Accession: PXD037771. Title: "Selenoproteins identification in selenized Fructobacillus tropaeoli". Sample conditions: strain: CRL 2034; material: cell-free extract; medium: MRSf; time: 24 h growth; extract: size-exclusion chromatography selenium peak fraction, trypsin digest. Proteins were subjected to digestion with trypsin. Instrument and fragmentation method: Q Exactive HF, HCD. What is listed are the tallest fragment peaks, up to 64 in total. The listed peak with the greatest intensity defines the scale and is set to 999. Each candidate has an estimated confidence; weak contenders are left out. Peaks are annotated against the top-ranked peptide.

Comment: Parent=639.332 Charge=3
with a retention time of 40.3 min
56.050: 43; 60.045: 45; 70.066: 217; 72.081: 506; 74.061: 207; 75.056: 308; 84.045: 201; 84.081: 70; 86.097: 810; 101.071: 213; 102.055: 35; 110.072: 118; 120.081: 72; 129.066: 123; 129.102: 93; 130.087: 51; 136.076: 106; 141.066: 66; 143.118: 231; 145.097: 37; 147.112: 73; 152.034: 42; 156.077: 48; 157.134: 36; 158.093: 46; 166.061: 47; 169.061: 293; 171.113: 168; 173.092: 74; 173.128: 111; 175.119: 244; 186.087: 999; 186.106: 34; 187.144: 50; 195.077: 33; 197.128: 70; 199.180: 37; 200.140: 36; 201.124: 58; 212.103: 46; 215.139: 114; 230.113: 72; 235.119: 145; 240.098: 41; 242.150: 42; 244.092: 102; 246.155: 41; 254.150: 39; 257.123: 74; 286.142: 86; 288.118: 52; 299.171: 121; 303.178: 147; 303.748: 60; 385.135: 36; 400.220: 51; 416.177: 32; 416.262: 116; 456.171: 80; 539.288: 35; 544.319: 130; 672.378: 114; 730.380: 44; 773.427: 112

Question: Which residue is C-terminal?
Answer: Arginine, i.e. R.

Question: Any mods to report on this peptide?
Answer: Nope.

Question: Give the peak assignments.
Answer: 175.119: y1 +R, 303.178: y2 +Q, 416.262: y3 +L, 544.319: y4 +Q, 672.378: y5 +Q, 773.427: y6 +T, 186.087: b2 +GQ, 299.171: b3 +I, 400.220: b4 +T, 169.061: b2-NH3, 158.093: a2, 288.118: int. TAD, 416.177: int. TADQ, 60.045: immonium S, 74.061: immonium T, 84.045: immonium Q-NH3, 86.097: immonium L/I, 101.071: immonium Q

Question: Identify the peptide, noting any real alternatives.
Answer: GQITADQQTSLTQQLQR (99%)

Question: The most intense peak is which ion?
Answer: Peak at m/z 186.087, assigned b2: the first 2 residues (GQ), charge 1+.

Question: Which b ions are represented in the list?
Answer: b2, b3 and b4.

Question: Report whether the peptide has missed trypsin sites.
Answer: The peptide contains none.

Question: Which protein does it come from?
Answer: Cell surface protein (FTRO_0010610, A0A3F3H5M1), residues 235 to 251.